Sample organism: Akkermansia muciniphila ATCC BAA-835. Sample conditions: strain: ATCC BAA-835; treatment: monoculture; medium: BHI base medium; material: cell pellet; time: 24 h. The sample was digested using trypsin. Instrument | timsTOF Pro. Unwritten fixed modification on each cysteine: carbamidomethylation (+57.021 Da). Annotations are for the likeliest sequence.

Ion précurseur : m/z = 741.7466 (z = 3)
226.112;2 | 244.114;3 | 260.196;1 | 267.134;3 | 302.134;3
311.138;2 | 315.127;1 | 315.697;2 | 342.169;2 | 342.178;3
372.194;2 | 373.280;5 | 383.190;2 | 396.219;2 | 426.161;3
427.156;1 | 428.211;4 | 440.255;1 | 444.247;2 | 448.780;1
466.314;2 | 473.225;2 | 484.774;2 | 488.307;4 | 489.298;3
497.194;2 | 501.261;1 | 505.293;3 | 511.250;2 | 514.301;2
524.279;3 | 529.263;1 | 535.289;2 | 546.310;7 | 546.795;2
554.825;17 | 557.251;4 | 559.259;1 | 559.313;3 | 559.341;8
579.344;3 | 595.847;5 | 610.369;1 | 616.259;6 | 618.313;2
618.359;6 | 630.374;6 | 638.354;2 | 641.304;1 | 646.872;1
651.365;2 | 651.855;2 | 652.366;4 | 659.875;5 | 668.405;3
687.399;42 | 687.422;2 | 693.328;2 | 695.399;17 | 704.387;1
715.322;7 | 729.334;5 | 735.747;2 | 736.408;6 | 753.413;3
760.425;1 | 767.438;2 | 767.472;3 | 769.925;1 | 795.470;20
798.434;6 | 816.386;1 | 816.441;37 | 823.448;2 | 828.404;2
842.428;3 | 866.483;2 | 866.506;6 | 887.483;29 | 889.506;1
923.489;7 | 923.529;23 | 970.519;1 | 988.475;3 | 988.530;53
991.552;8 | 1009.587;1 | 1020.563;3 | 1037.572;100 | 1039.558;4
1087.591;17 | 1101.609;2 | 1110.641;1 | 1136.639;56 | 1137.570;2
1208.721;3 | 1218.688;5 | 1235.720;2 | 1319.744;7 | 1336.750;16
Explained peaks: y2 +IK (260.196) | y3 +L (373.280) | y4 +D (488.307) | y5 +A (559.341) | y6 +A (630.374) | y6^2 (315.697) | y7 +G (687.399) | y8 +E (816.441) | y9 +A (887.483) | y9^2 (444.247) | y10 +T (988.530) | y11 +V (1087.591) | b7 (795.470) | b8 +A (866.506) | b9 +G (923.529) | b10 +N (1037.572) | b11 +V (1136.639) | b12 +V (1235.720) | b12^2 (618.359) | b13 +T (1336.750) | y8-H2O (798.434) | y10-H2O (970.519) | y11-H2O^2 (535.289) | b12-NH3 (1218.688) | b13-NH3 (1319.744) | b13-H2O^2 (659.875) | b14-H2O^2 (695.399) | a7 (767.472) | parent-H2O^3 (735.747) | int TAE (302.134) | int GAAD (315.127) | int VAGN (342.178) | int RPIV (466.314)
First choice: LTDRPIVAGNVVTAEGAADLIK 99%
Elemental formula: C97H167N27O32 | Precursor mass error: -4.1 ppm | Matched intensity: 72% | Cleavages seen: 14 of 21 | Protein's organism: Akkermansia muciniphila | Precursor neutral mass: 2222.218 Da | Residues the ladder does not order: L1-V7, I21-K22